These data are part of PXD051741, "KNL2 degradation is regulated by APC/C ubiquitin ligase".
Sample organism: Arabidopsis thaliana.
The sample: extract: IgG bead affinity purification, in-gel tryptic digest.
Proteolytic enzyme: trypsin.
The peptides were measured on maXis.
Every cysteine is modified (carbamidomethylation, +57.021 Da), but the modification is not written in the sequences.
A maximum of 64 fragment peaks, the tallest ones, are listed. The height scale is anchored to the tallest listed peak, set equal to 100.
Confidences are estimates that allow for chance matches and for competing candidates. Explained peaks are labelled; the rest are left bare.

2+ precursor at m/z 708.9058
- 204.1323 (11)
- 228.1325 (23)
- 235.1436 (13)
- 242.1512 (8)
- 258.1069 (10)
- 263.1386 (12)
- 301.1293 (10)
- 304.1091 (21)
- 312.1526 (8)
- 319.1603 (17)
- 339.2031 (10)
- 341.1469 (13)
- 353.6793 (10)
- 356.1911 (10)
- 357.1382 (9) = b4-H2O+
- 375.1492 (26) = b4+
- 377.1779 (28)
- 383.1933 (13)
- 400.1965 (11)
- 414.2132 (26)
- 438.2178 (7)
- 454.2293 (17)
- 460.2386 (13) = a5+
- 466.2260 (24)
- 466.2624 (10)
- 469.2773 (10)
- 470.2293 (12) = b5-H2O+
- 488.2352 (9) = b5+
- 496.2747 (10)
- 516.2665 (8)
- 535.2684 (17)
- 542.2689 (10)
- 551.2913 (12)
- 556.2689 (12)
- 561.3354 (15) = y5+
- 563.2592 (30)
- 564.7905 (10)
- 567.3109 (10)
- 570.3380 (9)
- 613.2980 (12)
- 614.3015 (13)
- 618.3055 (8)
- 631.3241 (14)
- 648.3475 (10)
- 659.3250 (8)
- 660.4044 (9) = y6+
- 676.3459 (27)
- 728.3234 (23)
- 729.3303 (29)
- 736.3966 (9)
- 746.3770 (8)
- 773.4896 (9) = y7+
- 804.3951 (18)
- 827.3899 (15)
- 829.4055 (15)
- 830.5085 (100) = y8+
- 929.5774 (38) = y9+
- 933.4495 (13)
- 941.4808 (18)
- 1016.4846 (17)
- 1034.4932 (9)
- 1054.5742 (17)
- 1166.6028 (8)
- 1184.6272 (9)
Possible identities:
1) STDALVGLVTTLAR (confidence 99%)
Modified residues: none | Molecular formula: C61H109N17O21 | Precursor error: -0.9 ppm | Explained intensity: 24% | Cleavages seen: 6 of 13 | Precursor neutral mass: 1415.797 Da | Order not fixed by the main ion series: S1-A4, T10-R14